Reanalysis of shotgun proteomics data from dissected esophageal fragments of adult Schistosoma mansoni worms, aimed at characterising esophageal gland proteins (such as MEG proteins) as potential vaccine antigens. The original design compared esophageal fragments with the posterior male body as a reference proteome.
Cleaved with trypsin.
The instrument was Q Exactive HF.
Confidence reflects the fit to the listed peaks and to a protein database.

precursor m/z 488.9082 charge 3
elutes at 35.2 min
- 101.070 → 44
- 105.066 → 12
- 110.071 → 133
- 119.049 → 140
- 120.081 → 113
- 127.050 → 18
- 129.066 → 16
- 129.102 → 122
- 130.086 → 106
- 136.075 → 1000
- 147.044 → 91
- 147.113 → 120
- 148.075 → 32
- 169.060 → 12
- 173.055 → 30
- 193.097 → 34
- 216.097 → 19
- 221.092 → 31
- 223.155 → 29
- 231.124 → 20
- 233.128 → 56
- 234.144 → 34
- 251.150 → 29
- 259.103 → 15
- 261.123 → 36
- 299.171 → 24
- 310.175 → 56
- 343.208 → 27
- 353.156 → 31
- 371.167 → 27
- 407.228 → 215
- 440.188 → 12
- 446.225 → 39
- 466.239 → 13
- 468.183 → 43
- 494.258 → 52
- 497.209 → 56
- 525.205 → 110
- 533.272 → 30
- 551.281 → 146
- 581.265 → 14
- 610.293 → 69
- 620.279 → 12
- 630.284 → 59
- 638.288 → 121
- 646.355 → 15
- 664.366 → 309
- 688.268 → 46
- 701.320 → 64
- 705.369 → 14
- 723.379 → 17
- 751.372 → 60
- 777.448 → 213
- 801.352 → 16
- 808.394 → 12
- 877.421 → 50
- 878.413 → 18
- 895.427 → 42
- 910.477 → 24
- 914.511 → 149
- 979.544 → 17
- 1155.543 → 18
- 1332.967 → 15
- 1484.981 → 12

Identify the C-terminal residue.
K, that is, lysine.

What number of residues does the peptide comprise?
A total of 13 residues.

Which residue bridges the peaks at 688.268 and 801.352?
The two peaks differ by 113.084; this matches leucine or isoleucine (L/I), residue mass 113.084.

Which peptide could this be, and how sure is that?
YGDSQHIIGSPYK (prob. 99%)

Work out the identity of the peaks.
147.113 y1 | 310.175 y2 | 407.228 y3 | 494.258 y4 | 551.281 y5 | 664.366 y6 | 777.448 y7 | 914.511 y8 | 221.092 b2 | 688.268 b6 | 801.352 b7 | 1155.543 b11 | 129.102 y1-H2O | 130.086 y1-NH3 | 533.272 y5-H2O | 646.355 y6-H2O | 193.097 a2 | 173.055 int. GD | 216.097 int. SQ | 223.155 int. HI-CO | 233.128 int. PY-CO | 251.150 int. HI | 261.123 int. PY | 353.156 int. SQH | 466.239 int. SQHI | 468.183 int. DSQH | 101.070 imm(Q) | 110.071 imm(H) | 136.075 imm(Y)

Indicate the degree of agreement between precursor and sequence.
The m/z should be 488.9088 in theory, so the error is -1.2 ppm.